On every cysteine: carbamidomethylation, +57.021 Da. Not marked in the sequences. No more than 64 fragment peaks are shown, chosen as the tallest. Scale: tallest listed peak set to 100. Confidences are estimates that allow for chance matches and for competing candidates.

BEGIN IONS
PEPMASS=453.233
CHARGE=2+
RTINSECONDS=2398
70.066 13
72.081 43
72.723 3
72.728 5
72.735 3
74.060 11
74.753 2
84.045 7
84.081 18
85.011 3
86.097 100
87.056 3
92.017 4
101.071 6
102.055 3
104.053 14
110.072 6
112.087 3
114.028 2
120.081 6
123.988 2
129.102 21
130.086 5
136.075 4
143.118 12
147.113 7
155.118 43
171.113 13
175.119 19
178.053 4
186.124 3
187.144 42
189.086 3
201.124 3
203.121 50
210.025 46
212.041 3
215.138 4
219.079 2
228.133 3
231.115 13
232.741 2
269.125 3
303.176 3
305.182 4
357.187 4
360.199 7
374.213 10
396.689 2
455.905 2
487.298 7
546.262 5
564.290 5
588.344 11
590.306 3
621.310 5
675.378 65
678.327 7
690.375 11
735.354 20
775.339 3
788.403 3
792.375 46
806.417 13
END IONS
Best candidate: LGGGGGFGQR (high, 99%)
Formula: C38H60N14O12 | Monoisotopic mass: 904.4515 Da | Bonds covered: 8 of 9 | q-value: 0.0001 | From protein: Rasputin (rin, Q9NH72) | Protein's organism: Drosophila melanogaster
Fragment ions:
84.045: Q-NH3 immonium
86.097: L/I immonium
101.071: Q immonium
112.087: R-NH3 immonium
120.081: F immonium
143.118: a2
171.113: b2
175.119: y1
228.133: b3
303.176: y2
360.199: y3
396.689: y9(2+)
546.262: b7
564.290: y5
621.310: y6
678.327: y7
735.354: y8
775.339: y9-NH3
792.375: y9

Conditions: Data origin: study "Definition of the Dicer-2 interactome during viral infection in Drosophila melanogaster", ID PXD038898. Sample source (organism): Drosophila melanogaster. Experimental condition: material: whole adult flies; extract: anti-GFP immunoprecipitate. Cleaved with trypsin. MS instrument: Q Exactive.